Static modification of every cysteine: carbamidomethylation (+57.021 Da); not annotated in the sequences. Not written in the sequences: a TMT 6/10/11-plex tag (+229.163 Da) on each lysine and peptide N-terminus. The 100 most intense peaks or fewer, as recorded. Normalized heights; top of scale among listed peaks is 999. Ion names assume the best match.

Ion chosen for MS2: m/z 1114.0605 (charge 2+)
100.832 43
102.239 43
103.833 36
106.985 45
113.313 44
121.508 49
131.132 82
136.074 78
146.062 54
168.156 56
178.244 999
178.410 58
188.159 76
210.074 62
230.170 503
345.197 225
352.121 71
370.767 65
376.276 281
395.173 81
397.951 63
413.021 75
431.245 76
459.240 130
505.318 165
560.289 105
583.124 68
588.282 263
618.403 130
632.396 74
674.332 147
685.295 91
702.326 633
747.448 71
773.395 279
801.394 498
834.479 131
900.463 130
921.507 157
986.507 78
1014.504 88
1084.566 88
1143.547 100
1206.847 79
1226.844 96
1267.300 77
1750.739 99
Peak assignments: 131.132: tag reporter | 136.074: Y immonium | 230.170: intact tag | 345.197: b1 | 376.276: y1 | 431.245: a2 | 459.240: b2 | 505.318: y2 | 560.289: a3 | 588.282: b3 | 618.403: y3 | 674.332: a4 | 685.295: b4-NH3 | 702.326: b4 | 747.448: y4 | 773.395: a5 | 801.394: b5 | 834.479: y5 | 900.463: b6 | 921.507: y6 | 986.507: a7 | 1014.504: b7 | 1084.566: y7 | 1143.547: b8
Peptide matches:
1. DNENVVNEYSSELEK (99%)
Precursor error: +0.3 ppm
Intensity explained: 65%
Protein match: Fibrinogen beta chain (FGB, P02675)
Location: 164-178
Organism: Homo sapiens
Measured neutral mass: 2226.106 Da
Order not fixed by the main ion series: none

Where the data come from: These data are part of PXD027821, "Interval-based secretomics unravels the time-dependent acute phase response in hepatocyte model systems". Sample from Homo sapiens. The sample: material: secretome (cell culture supernatant). The protein sample was treated with trypsin for digestion. Mass spectrometer used: Q Exactive.